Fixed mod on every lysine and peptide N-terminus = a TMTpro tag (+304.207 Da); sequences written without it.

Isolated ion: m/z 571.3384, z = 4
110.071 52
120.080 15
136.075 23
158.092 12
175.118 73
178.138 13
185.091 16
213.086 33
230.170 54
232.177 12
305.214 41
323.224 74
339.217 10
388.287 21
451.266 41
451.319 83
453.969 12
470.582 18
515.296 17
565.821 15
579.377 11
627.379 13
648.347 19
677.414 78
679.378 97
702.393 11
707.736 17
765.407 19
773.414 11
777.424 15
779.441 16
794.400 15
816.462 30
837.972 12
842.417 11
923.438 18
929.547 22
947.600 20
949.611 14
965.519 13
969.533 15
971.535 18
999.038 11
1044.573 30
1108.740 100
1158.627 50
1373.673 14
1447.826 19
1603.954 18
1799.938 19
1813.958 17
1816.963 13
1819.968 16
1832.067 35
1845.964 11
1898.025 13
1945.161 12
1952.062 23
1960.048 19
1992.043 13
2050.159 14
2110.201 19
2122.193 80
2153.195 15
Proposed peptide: KW(kyn)KEDVELYR - good, 90%
Chemical formula: C86[13C]21H171N19[15N]6O28
Theoretical neutral mass: 2281.3252 Da
Precursor mass error: -0.3 ppm
Intensity explained: 24%
Protein: Apolipoprotein A-I (Apoa1, Q00623)
Observed mass: 2281.324 Da
Peaks accounted for:
mz,ion
175.118,y1+
451.266,y3+
679.378,y5+
794.400,y6+
923.438,y7+
773.414,y9++
453.969,b3+++
1603.954,b5+
1832.067,b7+
1945.161,b8+
158.092,y1-NH3+
136.075,imm. Y
305.214,intact tag

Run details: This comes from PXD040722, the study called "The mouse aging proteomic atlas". Sample species: Mus musculus. Experimental condition: strain: C57BL/6J; genotype: wild type; mixed in run: ages 6, 15, 24 and 30 months. The peptides come from proteins digested with trypsin. Measurements were performed with Orbitrap Fusion Lumos as the instrument.